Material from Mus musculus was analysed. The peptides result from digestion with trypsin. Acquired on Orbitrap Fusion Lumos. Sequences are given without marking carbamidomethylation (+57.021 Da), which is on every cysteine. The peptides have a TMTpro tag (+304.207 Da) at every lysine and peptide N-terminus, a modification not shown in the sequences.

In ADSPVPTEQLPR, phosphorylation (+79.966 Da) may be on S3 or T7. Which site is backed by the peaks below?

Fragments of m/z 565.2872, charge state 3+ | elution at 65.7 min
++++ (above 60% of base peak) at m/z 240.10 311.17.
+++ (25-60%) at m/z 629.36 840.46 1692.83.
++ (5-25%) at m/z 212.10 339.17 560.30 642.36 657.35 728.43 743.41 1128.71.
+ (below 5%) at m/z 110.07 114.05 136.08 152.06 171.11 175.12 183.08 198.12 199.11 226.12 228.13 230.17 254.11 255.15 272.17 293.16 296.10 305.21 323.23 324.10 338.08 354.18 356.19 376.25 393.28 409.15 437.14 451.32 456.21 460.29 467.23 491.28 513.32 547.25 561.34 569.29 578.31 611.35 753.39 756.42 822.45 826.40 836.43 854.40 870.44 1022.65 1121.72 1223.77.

The position is S3, as in ADS[Phospho]PVPTEQLPR. Agreement with y6 at 743.41, y7 at 840.46 and b5 at 854.40 is found for S3 but not for T7.

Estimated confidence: 0.99
What each peak is:
m/z 175.12: y1
m/z 255.15: y2-NH3
m/z 272.17: y2
m/z 305.21: tag ion
m/z 376.25: b1
m/z 456.21: internal PTEQ
m/z 491.28: b2
m/z 513.32: y4
m/z 560.30: b3-H3PO4
m/z 569.29: internal PTEQL
m/z 642.36: y5
m/z 657.35: b4-H3PO4
m/z 743.41: y6
m/z 756.42: b5-H3PO4
m/z 822.45: y7-H2O
m/z 826.40: a5
m/z 840.46: y7
m/z 854.40: b5